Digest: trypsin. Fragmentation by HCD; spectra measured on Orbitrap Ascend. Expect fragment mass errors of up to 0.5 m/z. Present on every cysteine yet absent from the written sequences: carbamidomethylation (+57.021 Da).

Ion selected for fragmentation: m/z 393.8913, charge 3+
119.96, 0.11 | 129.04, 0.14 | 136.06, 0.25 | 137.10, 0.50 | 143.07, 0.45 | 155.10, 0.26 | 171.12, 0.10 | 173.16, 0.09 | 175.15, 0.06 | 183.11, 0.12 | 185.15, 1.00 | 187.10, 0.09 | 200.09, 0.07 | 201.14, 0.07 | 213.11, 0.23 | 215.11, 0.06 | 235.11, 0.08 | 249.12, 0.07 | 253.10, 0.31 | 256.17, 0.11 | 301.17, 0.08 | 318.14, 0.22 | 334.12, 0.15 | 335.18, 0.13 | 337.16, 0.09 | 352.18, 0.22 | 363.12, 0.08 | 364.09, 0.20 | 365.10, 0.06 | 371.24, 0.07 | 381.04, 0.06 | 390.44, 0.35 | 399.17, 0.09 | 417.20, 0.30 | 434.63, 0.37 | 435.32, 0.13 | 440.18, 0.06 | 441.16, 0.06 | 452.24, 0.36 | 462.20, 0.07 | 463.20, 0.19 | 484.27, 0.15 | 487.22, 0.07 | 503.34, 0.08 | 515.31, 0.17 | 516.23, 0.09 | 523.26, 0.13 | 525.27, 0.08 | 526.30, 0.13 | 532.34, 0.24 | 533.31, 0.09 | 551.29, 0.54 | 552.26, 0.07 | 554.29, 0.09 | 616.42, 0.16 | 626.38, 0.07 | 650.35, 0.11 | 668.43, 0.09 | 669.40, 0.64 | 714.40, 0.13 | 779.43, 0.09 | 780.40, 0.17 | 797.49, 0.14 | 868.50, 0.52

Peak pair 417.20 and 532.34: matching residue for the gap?
The residue mass of aspartate (D) is 115.03, which matches the gap of 115.14.

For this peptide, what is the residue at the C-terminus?
K, lysine.

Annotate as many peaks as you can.
y1+ = 155.10, y2+ = 318.14, y3+ = 417.20, y4+ = 532.34, y5+ = 669.40, y6+ = 797.49, y7+ = 868.50, y7++ = 434.63, y8++ = 484.27, b2+ = 213.11, b5++ = 256.17, y1-H2O+ = 137.10, y2-NH3+ = 301.17, y6-NH3+ = 780.40, a2+ = 185.15, y6++ or y3-H2O+ = 399.17, Imm-Y = 136.06, y4+ isotope = 533.31

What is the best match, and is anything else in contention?
VLVAQHDVYK[Label:13C(6)15N(2)] (confidence 99%)

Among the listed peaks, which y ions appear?
y1, y2, y3, y4, y5, y6, y7 and y8.

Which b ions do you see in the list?
b2 and b5.